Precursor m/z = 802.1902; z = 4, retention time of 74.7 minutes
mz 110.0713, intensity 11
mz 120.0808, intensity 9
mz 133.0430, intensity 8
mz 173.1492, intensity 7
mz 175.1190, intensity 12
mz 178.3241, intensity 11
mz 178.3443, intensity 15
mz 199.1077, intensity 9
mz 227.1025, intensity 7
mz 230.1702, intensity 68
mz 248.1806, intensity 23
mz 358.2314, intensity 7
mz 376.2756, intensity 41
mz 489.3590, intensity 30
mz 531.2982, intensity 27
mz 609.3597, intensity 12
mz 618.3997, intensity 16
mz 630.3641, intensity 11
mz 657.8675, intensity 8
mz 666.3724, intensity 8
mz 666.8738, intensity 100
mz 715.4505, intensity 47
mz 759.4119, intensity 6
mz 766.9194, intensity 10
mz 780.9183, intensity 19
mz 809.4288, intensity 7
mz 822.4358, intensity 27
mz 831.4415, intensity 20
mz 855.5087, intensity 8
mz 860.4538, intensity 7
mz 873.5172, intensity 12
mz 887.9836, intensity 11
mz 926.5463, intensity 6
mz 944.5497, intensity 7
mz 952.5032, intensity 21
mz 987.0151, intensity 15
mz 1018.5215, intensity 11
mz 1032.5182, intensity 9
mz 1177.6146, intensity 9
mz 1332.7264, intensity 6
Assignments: b(8)(2+) at 666.8738, tag ion at 230.1702, y(4) at 715.4505, y(1) at 376.2756, y(2) at 489.3590, b(11)-18(2+) at 822.4358, b(3) at 531.2982, b(13)(2+) at 952.5032, b(11)(2+) at 831.4415, b(10)(2+) at 780.9183, y(3) at 618.3997, b(7)(2+) at 609.3597, y(6) at 873.5172, b(4) at 630.3641, b(12)(2+) at 887.9836, b(14)(2+) at 1032.5182, int(TP) at 199.1077, b(8)-18(2+) at 657.8675, immonium C(cam) at 133.0430, y(6)-18 at 855.5087, int(PE) at 227.1025, y(4)(2+) at 358.2314, y(7) at 944.5497, b(6) at 860.4538, b(8) at 1332.7264, y(7)-18 at 926.5463
Candidates, best first:
* [TMT6plex]-SVDVTEK[TMT6plex]DPMTLEC[Carbamidomethyl]VVAGTPELK[TMT6plex] (confident)
Chemical formula: C131[13C]12H240N29[15N]3O45S2
Monoisotopic mass: 3204.7230 Da
Explained intensity: 78%
Measured neutral mass: 3204.732 Da
Residues the ladder does not order: S1-D3, T5-E6, P9-M10, G18-T19

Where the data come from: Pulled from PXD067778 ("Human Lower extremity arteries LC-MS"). The sample was obtained from Homo sapiens. Experimental condition: material: lower extremity artery. Proteins were cut into peptides with trypsin. Mass spectrometer TripleTOF 5600, fragmentation HCD.